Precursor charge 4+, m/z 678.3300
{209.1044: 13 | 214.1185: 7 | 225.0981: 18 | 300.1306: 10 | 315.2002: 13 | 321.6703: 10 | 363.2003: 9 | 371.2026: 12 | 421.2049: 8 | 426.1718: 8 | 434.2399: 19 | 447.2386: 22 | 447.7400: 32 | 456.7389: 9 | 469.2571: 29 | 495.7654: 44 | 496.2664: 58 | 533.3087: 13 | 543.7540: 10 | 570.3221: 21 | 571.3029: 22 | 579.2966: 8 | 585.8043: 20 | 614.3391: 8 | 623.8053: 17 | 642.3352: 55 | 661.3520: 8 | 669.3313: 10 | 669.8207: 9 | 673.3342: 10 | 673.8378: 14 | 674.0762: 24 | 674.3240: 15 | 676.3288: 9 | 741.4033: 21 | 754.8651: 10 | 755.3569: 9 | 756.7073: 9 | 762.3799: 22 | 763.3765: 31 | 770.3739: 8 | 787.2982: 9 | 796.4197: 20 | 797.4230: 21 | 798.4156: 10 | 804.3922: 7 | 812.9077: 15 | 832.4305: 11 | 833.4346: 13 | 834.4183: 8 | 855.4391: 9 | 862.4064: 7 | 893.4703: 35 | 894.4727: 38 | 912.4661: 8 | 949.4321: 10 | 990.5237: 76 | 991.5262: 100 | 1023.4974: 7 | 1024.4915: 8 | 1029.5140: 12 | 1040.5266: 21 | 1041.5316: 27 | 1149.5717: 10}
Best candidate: HSSNPPLESHVGWVMDSREHRPR
Confidence in the match: strong
Mods: none
Molecular formula: C115H176N40O35S
Share of listed intensity explained: 18%
Bond coverage: 7 of 22
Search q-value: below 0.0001
Measured neutral mass: 2709.291 Da
Peak annotations:
763.38	y12^2
469.26	y7^2
674.08	precursor-NH3^4
762.38	y19^3
225.10	b2
674.32	precursor-NH3^4 M+1
812.91	y13^2
949.43	b9
543.75	b10^2
754.87	y12-NH3^2
755.36	b14-H2O^2
426.17	b4
862.41	b8
804.39	y13-NH3^2
Further peaks fit a co-eluting peptide: HAPPPAAVNGQPPPEPSAPAK, charge 3, m/z 677.35; its peaks: b2 209.10, y3 315.20, y6 570.32, b7 642.34, b8 741.40, y8 796.42, y9 893.47, b10 912.47, y10 990.52, b11 1040.53

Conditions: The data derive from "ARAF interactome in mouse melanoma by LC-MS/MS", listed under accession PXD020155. Sample: Mus musculus. Conditions of this sample: strain: NRAS-mutated mouse melanoma cells; material: cultured melanoma cells; medium: HAM F-12 with 10% fetal bovine serum; extract: anti-ARAF immunoprecipitation, on-bead tryptic digest. Proteins were subjected to digestion with trypsin. Instrument and fragmentation method: Q Exactive HF-X, HCD.